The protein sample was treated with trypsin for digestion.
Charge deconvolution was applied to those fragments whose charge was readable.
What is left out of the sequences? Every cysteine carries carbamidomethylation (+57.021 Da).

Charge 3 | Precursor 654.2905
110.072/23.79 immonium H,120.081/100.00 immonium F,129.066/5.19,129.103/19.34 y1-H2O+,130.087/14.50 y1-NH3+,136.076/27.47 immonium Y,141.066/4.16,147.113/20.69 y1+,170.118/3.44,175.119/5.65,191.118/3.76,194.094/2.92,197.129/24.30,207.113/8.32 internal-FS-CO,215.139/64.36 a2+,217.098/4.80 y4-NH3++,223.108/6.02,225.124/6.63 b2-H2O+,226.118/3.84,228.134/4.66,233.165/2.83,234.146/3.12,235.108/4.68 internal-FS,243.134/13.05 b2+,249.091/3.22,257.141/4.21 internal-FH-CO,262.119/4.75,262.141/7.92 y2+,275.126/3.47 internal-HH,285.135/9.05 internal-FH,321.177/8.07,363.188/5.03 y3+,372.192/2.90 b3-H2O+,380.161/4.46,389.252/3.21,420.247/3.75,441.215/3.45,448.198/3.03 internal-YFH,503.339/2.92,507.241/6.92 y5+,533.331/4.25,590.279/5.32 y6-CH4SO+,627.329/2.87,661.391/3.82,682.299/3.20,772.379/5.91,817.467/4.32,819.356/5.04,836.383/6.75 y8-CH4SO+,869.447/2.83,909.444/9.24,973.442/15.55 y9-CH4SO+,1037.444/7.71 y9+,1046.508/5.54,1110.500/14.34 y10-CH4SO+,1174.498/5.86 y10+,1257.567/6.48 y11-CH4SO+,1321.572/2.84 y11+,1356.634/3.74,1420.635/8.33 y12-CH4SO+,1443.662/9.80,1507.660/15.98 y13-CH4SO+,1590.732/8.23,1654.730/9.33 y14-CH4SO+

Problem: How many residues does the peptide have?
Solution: The peptide has 16 residues.

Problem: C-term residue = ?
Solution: Lysine, K.

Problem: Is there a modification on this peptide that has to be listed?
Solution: Yes, the peptide has oxidation on M9 and oxidation on M11.

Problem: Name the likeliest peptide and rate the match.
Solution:
  ELFSYFHHM[Oxidation]VM[Oxidation]GSTDK, very strong, 99%

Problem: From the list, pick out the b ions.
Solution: b2.